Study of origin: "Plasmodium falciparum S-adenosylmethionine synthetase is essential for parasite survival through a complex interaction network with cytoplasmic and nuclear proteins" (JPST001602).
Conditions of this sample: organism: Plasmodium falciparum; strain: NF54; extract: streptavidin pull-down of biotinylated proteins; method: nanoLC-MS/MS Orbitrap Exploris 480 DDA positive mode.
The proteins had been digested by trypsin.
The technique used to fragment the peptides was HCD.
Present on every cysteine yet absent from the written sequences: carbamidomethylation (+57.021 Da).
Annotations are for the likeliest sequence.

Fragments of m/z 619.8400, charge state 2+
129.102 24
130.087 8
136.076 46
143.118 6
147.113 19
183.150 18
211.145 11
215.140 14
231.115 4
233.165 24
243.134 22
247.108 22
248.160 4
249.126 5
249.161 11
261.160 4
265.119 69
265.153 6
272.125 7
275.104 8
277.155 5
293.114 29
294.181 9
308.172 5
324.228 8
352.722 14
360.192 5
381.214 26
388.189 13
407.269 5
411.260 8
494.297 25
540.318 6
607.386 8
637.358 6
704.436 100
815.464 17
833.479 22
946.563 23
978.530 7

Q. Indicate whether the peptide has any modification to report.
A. Modifications to report: none.

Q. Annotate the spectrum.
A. y1 +K = 147.113, y2 +F = 294.181, y3 +S = 381.214, y4 +L = 494.297, y5 +I = 607.386, y6 +P = 704.436, y6²⁺ = 352.722, y7 +E = 833.479, y8 +L = 946.563, b2 +EY = 293.114, y1-H2O = 129.102, y1-NH3 = 130.087, y2-NH3 = 277.155, y7-H2O = 815.464, b2-H2O = 275.104, b3-H2O = 388.189, a2 = 265.119, internal PI-CO = 183.150, internal PI = 211.145, internal LE-CO = 215.140, internal LE = 243.134, internal PIL = 324.228, internal PILS = 411.260, imm. Y = 136.076

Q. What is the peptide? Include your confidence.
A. EYLEPILSFK
Confidence: near certain, 99%

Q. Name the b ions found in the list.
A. b2.

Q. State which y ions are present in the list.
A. y1, y2, y3, y4, y5, y6, y7 and y8.